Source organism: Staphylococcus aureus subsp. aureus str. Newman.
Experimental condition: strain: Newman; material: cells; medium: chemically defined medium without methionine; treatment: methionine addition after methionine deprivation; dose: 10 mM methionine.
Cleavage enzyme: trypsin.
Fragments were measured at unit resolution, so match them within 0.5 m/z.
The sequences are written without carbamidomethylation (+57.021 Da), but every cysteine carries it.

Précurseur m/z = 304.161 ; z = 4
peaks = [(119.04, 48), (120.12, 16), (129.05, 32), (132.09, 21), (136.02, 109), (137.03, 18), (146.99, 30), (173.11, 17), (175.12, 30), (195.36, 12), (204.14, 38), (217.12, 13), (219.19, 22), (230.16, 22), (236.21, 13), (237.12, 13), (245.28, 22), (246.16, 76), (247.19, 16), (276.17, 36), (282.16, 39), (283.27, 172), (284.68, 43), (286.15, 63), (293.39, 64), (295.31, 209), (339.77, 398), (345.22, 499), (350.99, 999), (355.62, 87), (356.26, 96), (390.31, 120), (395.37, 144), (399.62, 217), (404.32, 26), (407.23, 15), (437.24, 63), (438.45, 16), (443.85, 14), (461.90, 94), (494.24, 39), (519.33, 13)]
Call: YKDEIKFDR - 99%
Theoretical neutral mass: 1212.6139 Da | Intensity explained: 54% | Backbone bonds with an ion: 7 of 8 | Protein match: Ferrichrome ABC transporter lipoprotein (NWMN_2078, A0A0H3K9U6) | Position in protein: 184-192 | Protein's organism: Staphylococcus aureus | Measured neutral mass: 1212.615 Da
Ions assigned:
- imm. Y, 136.02
- y1, 175.12
- b3^2+, 204.14
- y4^2+, 283.27
- y5^2+, 339.77
- y8^3+, 350.99
- b3-17, 390.31
- y6-18^2+, 395.37
- y6^2+, 404.32
- y3, 437.24
- y7^2+, 461.90